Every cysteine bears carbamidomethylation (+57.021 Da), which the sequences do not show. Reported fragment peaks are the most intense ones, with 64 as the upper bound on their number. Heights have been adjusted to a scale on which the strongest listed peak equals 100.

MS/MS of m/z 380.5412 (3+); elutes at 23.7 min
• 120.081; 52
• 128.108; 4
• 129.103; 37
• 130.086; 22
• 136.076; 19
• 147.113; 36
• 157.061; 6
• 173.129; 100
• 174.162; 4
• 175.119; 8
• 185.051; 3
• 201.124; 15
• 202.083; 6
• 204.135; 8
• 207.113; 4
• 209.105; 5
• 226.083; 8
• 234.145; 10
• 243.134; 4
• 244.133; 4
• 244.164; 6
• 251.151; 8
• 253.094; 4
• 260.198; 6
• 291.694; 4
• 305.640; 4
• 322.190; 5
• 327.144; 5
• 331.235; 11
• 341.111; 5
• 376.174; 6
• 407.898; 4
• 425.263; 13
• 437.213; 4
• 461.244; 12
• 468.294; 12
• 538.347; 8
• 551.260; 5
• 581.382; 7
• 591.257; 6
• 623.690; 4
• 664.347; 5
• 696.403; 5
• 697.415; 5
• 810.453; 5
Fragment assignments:
129.10: y_1-H2O
130.09: y_1-NH3
147.11: y_1
173.13: a_2
201.12: b_2
209.11: int. HA
243.13: int. LE
251.15: int. LH
260.20: y_2
322.19: int. LHA
331.24: y_3
437.21: int. DLHA
461.24: y_8-H2O++
468.29: y_4
581.38: y_5
696.40: y_6
810.45: y_7
Putative IDs:
#1 SLENDLHALK | 99%
Modified residues: none
Elemental formula: C49H82N14O17
Precursor error: +3.1 ppm
Bonds covered: 8 of 9
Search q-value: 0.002
Neutral mass: 1138.602 Da
Cleavage: one end was not made by the enzyme

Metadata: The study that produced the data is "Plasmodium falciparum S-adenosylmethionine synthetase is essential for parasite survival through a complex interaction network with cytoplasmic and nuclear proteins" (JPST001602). Conditions of this sample: organism: Plasmodium falciparum; strain: NF54; extract: streptavidin pull-down of biotinylated proteins; method: nanoLC-MS/MS Orbitrap Exploris 480 DDA positive mode. Cleaved with trypsin. Fragmentation was done with HCD.